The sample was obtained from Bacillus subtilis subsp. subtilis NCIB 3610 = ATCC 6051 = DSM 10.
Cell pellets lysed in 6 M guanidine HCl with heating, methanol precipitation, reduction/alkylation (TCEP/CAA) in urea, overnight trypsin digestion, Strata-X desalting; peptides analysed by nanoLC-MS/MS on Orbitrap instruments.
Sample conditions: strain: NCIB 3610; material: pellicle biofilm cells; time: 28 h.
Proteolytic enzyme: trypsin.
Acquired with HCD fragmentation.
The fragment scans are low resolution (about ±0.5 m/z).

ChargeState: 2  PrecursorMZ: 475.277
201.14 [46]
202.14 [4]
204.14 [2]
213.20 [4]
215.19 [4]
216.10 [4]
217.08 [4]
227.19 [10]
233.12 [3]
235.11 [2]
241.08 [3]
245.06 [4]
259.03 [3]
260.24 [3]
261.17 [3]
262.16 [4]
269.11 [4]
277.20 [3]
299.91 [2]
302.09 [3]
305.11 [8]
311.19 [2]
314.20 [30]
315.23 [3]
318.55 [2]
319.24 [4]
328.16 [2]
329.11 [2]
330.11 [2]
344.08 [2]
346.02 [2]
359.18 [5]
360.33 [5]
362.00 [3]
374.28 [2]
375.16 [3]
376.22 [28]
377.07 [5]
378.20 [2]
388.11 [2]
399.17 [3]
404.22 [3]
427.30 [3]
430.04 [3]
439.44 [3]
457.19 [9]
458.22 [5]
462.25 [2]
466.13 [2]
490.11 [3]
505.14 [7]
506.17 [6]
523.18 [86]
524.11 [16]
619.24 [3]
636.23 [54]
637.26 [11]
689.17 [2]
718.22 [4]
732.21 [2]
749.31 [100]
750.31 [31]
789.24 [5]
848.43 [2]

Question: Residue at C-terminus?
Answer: Arginine, i.e. R.

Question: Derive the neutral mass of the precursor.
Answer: Take the m/z, subtract 1.00728, multiply what remains by 2, and you get 948.539 Da.

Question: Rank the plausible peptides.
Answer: TVLIFGGSR (99%)

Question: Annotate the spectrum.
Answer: 201.14 b2, 262.16 y2, 302.09 y3-NH3, 314.20 b3, 319.24 y3, 359.18 y4-NH3, 376.22 y4, 377.07 y4 13C, 427.30 b4, 523.18 y5, 524.11 y5 13C, 636.23 y6, 637.26 y6 13C, 749.31 y7, 750.31 y7 13C, 848.43 y8

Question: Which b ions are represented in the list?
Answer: b2, b3 and b4.

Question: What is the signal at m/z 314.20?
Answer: The peak at m/z 314.20 is the ion b3, which here means the first 3 residues (TVL), charge 1+.

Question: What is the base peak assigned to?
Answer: The signal at m/z 749.31 corresponds to y7, namely the last 7 residues (LIFGGSR), charge 1+.